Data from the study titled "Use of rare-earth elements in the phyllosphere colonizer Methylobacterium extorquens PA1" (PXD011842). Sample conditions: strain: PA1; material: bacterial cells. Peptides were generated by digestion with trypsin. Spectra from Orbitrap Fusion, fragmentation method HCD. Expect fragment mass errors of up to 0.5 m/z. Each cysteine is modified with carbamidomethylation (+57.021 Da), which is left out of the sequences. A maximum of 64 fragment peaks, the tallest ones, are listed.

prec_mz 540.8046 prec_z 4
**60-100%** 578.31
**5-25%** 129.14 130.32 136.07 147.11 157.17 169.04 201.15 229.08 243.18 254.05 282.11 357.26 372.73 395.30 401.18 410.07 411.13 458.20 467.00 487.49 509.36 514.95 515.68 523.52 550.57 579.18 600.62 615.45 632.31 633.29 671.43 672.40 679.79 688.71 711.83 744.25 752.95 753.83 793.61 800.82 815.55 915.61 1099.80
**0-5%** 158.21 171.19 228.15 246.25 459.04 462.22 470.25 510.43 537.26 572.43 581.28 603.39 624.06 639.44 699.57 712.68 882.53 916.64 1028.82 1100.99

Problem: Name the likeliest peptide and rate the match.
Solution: EGLEPMKLYAIDEAIKLVK
Certainty: 99%

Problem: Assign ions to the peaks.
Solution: [(129.14, "y1-H2O"), (136.07, "imm Y"), (147.11, "y1"), (246.25, "y2"), (282.11, "b3-H2O"), (487.49, "y4"), (514.95, "y9 2+"), (550.57, "y10 2+"), (578.31, "y15 3+"), (600.62, "y5"), (632.31, "y11 2+"), (688.71, "y12 2+"), (752.95, "y13 2+"), (800.82, "y7"), (915.61, "y8"), (916.64, "y8 13C"), (1028.82, "y9"), (1099.80, "y10"), (1100.99, "y10 13C")]

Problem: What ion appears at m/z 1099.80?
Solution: m/z 1099.80 is labelled y10, which refers to the last 10 residues (AIDEAIKLVK), charge 1+.

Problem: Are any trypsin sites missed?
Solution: The number of missed sites is 2: after K7 and K16.